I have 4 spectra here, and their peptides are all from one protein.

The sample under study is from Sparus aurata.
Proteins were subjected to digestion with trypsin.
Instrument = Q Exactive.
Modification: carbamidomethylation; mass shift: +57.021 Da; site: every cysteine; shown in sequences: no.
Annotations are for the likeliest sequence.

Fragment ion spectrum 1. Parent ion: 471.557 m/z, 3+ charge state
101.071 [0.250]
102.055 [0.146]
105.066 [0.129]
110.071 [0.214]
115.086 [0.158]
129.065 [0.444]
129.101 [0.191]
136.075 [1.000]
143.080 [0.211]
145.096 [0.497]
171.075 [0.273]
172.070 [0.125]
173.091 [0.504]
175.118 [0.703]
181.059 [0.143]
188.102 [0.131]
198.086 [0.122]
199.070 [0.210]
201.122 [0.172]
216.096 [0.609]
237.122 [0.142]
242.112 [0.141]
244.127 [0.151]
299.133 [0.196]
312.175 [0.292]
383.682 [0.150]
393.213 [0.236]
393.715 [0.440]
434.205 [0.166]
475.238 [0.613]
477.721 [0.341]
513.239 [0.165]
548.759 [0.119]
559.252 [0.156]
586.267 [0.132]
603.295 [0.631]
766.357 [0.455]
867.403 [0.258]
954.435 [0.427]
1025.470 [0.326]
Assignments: immonium Q 101.07; immonium H 110.07; int(AA-CO) 115.09; immonium Y 136.08; int(AA) 143.08; int(TA-CO) 145.10; int(TA) 173.09; y1 175.12; a2 188.10; b2-H2O 198.09; b2-NH3 199.07; b2 216.10; int(TAA) 244.13; b3-H2O 299.13; y2 312.18; y5++ 383.68; y6++ 434.21; y3 475.24; y7++ 477.72; y8++ 513.24; y9++ 548.76; y4-NH3 586.27; y4 603.30; y5 766.36; y6 867.40; y7 954.44; y8 1025.47
Top hit: TNTAASTYQYHR, probability 0.99

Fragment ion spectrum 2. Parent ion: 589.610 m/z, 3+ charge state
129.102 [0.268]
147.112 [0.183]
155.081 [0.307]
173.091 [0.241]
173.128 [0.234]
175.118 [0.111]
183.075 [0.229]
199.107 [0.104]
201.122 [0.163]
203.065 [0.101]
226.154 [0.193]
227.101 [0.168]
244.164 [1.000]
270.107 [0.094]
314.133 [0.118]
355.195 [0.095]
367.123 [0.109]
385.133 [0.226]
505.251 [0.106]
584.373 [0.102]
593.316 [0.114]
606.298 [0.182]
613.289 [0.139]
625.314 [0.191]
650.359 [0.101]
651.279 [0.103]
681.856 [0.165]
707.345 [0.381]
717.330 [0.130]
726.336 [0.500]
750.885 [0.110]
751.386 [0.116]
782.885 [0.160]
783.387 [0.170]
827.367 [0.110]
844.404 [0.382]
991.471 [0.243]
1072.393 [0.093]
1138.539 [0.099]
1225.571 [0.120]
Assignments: a2 173.13; y1 175.12; b2 201.12; int(PES) 314.13; y4 505.25; y5 606.30; y10++ 613.29; y6 707.35; y12-H2O++ 717.33; y12++ 726.34; y14++ 827.37; y7 844.40; y8 991.47; y9 1138.54; y10 1225.57
Top hit: ISDPESFFHTTGCLR, probability 0.99

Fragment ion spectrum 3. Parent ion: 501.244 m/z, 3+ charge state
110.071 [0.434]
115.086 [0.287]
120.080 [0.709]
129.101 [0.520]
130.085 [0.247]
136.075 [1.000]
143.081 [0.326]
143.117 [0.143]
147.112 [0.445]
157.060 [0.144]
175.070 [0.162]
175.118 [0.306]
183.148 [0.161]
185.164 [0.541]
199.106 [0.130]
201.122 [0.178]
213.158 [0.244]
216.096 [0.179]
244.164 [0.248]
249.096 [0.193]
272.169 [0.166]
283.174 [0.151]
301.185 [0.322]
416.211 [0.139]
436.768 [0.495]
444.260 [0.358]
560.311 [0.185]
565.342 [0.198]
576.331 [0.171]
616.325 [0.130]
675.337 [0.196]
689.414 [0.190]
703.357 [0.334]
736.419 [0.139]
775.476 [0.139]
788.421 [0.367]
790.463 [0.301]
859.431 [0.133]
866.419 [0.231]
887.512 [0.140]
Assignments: immonium F 120.08; y1-H2O 129.10; y1-NH3 130.09; immonium Y 136.08; y1 147.11; b2-H2O 157.06; b2 175.07; y2 244.16; y3-H2O 283.17; y3 301.19; y4 416.21; y6 616.33; y7 703.36; y8 866.42
Top hit: SSSQFVYSTVDGPK, probability 0.99
Looks chimeric with: IPTISTQLK [z=2] - y5 576.33; y6 689.41; y7 790.46; y8 887.51

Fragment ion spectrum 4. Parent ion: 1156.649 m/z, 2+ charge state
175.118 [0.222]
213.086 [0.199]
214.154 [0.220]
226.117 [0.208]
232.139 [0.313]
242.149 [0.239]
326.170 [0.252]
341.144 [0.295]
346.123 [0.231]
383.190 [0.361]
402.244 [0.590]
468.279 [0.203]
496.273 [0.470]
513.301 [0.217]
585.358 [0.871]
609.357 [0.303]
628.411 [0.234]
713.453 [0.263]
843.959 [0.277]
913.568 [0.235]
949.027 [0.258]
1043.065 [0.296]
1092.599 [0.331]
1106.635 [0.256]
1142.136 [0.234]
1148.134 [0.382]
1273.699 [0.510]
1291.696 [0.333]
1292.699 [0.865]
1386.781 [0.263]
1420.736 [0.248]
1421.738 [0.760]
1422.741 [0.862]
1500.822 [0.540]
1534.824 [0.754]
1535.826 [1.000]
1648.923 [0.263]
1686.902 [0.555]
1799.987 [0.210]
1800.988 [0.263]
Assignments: int(PD) 213.09; a2 214.15; b2 242.15; b3-NH3 326.17; b4-NH3 383.19; b5-NH3 496.27; b5 513.30; y5 585.36; b6-NH3 609.36; y6 713.45; y15++ 843.96; y8 913.57; parent-NH3++ 1148.13; y12 1273.70; y13 1386.78; y14 1500.82; y15 1686.90; y16 1799.99; y16 isotope 1800.99
Top hit: QLTGLLWNLSSADSLKPDLLK, probability 0.99

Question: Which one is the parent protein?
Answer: Plakophilin 1b (PKP1, A0A671YUV4).

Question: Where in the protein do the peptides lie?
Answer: TNTAASTYQYHR (114-125), SSSQFVYSTVDGPK (233-246), QLTGLLWNLSSADSLKPDLLK (378-398), ISDPESFFHTTGCLR (419-433).

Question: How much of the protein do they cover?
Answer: They account for 62 of the protein's 754 residues (8%).